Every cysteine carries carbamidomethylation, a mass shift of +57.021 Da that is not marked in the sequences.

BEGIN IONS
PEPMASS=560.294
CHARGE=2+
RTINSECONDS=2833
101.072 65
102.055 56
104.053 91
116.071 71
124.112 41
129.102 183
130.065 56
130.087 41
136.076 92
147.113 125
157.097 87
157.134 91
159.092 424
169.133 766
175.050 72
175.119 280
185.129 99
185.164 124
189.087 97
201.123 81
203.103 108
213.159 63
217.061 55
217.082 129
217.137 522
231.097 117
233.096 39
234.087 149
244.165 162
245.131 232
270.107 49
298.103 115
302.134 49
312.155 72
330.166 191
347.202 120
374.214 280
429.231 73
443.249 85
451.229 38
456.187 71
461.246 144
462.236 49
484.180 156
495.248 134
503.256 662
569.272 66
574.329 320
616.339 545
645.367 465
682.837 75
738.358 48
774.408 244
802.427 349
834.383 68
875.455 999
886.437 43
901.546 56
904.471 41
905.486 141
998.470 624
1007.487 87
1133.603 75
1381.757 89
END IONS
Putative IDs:
- LMTEALNTAR	0.99
Modifications: none | Chemical formula: C46H82N14O16S | Calculated mass: 1118.5754 Da | Explained intensity: 32% | Bonds covered: 7 of 9 | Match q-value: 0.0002
Ion assignments: 102.055 -> imm(E) | 104.053 -> imm(M) | 175.119 -> y1 | 217.137 -> a2 | 245.131 -> b2 | 302.134 -> internal TEA | 347.202 -> y3 | 429.231 -> y8-H2O++ | 461.246 -> y4 | 574.329 -> y5 | 645.367 -> y6 | 774.408 -> y7 | 875.455 -> y8

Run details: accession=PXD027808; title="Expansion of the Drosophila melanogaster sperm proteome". Sample species: Drosophila melanogaster. For digestion, trypsin was used. The spectra were recorded on Q Exactive.